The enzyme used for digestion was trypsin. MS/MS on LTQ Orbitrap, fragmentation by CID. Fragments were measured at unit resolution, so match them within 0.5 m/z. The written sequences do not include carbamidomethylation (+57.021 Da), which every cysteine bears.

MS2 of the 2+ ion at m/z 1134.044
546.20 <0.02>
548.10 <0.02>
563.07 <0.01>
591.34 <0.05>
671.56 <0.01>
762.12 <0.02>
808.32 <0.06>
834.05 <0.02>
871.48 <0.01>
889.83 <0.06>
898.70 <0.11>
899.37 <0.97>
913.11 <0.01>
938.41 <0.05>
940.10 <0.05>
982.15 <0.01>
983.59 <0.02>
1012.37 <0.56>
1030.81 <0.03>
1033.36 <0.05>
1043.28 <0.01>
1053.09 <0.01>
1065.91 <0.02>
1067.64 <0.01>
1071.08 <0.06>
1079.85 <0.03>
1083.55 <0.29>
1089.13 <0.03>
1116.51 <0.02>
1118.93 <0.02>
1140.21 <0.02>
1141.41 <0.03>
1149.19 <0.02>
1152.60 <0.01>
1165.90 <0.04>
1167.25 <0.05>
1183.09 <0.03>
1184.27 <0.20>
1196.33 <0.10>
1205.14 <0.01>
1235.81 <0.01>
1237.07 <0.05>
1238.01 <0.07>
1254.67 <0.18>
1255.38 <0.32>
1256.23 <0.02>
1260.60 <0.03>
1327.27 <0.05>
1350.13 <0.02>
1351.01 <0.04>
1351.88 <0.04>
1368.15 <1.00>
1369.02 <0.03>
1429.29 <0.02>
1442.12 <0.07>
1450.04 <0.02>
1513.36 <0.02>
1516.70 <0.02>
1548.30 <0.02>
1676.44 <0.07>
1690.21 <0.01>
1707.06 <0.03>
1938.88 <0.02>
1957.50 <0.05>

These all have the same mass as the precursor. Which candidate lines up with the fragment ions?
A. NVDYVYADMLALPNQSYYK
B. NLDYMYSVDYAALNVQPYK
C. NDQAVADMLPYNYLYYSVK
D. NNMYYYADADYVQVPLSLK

A, namely NVDYVYADMLALPNQSYYK.

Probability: 99%
Peak assignments:
899.37,y7
940.10,b8
1012.37,y8
1071.08,b9
1083.55,y9
1167.25,b10-NH3
1184.27,b10
1196.33,y10
1255.38,b11
1256.23,b11 13C
1327.27,y11
1676.44,y14
1957.50,b17